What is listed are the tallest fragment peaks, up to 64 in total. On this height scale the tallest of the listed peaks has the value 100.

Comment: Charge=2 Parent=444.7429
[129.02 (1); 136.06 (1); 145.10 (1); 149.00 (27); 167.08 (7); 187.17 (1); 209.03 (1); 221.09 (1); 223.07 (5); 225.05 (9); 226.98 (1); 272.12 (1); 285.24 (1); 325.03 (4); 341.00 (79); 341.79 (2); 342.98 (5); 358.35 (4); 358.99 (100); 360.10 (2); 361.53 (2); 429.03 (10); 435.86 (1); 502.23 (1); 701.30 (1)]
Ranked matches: none found
Measured neutral mass: 887.471 Da

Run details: The sample analysed here came from Homo sapiens. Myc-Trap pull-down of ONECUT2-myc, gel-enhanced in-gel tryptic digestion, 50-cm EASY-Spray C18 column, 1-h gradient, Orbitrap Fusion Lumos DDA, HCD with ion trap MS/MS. Sample conditions: treatment: Myc-Trap pull-down (bait ONECUT2-myc); extract: Myc-Trap immunoprecipitate, in-gel tryptic digest. The digesting enzyme was trypsin. Source instrument: Orbitrap Fusion Lumos. Fragment masses are of low resolution, good to about 0.5 m/z.